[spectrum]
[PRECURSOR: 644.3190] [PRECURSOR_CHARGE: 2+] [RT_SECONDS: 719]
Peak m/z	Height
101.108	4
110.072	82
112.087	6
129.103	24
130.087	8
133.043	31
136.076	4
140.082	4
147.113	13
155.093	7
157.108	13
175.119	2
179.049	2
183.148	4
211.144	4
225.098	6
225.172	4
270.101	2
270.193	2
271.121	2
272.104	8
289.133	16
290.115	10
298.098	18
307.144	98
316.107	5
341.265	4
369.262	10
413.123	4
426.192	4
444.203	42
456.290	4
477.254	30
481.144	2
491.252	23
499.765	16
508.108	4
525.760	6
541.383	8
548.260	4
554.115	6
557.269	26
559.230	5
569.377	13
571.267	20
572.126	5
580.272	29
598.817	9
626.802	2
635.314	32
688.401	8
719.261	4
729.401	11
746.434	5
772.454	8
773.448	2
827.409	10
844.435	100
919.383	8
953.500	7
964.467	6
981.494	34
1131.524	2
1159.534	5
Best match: RLVSVC(+71.04)DHC(+57.02)K (confidence 0.75)
Precursor neutral mass: 1286.623 Da
Marked peaks: 101.108: immonium K, 110.072: immonium H, 112.087: immonium R-NH3, 129.103: y1-H2O, 130.087: y1-NH3, 133.043: immonium C(cam), 147.113: y1, 270.101: internal HC(+57.02)-CO, 270.193: b2, 289.133: y2-H2O, 290.115: y2-NH3, 298.098: internal HC(+57.02), 307.144: y2, 341.265: a3, 369.262: b3, 413.123: internal DHC(+57.02), 426.192: y3-H2O, 444.203: y3, 456.290: b4, 491.252: b8 2+, 557.269: y9-H2O 2+, 559.230: y4, 571.267: b9 2+, 635.314: precursor-H2O 2+, 729.401: b6, 827.409: b7-NH3, 844.435: b7, 919.383: y7, 953.500: a8, 964.467: b8-NH3, 981.494: b8, 1131.524: y9

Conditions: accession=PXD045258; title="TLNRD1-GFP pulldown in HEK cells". The sample was prepared from Homo sapiens. Recorded for this sample: strain: HEK293T; material: cell lysate; genotype: transient expression of GFP-TLNRD1; treatment: GFP-TLNRD1 bait; medium: DMEM with 10% fetal bovine serum; extract: GFP-Trap pulldown. enzyme=trypsin. Instrument used: Orbitrap Fusion Lumos. Fragmentation used: HCD.